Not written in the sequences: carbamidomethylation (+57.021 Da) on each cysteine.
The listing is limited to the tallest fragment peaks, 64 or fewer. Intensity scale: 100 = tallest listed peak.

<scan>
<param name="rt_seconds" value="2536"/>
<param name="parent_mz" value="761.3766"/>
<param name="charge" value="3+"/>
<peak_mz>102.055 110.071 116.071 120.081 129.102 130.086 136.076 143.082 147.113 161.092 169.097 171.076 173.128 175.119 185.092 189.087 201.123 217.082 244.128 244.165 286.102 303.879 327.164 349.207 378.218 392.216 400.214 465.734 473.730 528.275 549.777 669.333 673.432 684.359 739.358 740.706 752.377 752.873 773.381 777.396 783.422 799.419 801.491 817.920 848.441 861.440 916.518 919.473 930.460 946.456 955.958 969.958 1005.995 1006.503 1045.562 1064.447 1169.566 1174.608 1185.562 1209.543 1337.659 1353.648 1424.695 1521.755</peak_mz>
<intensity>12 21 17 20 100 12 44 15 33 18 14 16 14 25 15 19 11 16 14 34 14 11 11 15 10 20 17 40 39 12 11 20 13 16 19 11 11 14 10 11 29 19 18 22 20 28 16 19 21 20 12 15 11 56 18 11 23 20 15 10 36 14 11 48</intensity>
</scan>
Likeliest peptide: STDTGVSLPSYEEDQGSKLIR
Confidence in the match: 0.99
PTMs: none
Elemental formula: C96H156N26O38
Error: +0.3 ppm
Share of listed intensity explained: 33%
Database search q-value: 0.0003
Protein match: HIG1 domain family member 1A, mitochondrial (HIGD1A, Q9Y241)
Precursor neutral mass: 2281.108 Da
Peak labels:
102.055,E immonium
136.076,Y immonium
161.092,a2
171.076,b2-18
175.119,y1
189.087,b2
244.128,internal-GVS
286.102,b3-18
669.333,y11^2+
673.432,y6
752.377,y13-18^2+
752.873,y13-17^2+
801.491,y7
817.920,y14^2+
861.440,y15^2+
916.518,y8
1045.562,y9
1174.608,y10
1337.659,y11
1424.695,y12
1521.755,y13

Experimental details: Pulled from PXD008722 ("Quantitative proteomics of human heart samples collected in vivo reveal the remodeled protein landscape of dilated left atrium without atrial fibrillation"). Origin (species): Homo sapiens. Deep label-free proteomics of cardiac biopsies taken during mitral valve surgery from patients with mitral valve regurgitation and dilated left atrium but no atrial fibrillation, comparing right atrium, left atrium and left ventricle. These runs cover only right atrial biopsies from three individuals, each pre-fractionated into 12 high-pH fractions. The sample: material: right atrium biopsy; clinical group: mitral valve regurgitation; fraction: 4. The peptides come from proteins digested with trypsin. Spectra from Q Exactive, fragmentation method HCD.